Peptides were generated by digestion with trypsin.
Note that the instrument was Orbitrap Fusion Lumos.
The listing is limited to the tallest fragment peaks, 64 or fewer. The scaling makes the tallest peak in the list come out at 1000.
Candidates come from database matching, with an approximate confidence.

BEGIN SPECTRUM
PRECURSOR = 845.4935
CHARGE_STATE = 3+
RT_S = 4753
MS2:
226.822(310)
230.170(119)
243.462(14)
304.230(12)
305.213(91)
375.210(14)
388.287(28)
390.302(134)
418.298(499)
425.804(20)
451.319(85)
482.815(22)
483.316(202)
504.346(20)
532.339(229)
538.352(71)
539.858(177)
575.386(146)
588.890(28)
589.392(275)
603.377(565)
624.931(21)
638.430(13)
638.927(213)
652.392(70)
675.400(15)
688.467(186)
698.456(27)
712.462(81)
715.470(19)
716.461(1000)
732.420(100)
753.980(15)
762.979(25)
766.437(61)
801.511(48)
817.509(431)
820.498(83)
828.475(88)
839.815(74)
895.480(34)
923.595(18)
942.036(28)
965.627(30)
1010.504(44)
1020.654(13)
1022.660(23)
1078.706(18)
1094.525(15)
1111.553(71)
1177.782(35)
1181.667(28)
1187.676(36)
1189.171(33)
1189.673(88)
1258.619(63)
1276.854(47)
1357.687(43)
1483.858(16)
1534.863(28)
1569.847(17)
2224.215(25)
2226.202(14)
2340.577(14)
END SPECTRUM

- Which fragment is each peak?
    451.319 y1 +K[+304.2071]
  538.352 y2 +S
  652.392 y3 +N
  766.437 y4 +N
  895.480 y5 +E
  1010.504 y6 +D
  1111.553 y7 +T
  1258.619 y8 +F
  1357.687 y9 +V
  1569.847 y11 +LV
  418.298 b1 +[+304.2071]-I
  425.804 b2^2 +K[+304.2071]
  965.627 b3 +D
  483.316 b3^2
  1078.706 b4 +L
  539.858 b4^2
  1177.782 b5 +V
  589.392 b5^2
  1276.854 b6 +V
  638.927 b6^2
  712.462 b7^2 +F
  762.979 b8^2 +T
  820.498 b9^2 +D
  942.036 b11^2 +EN
  375.210 y4-NH3^2
  1094.525 y7-NH3
  753.980 b8-H2O^2
  390.302 a1
  839.815 precursor-NH3^3
  305.213 whole tag

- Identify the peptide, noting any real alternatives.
  [+304.2071]-IK[+304.2071]DLVVFTDENNSK[+304.2071]
Posterior probability: 0.99
Other possibilities: nothing close

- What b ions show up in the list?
  b1, b2, b3, b4, b5, b6, b7, b8, b9 and b11.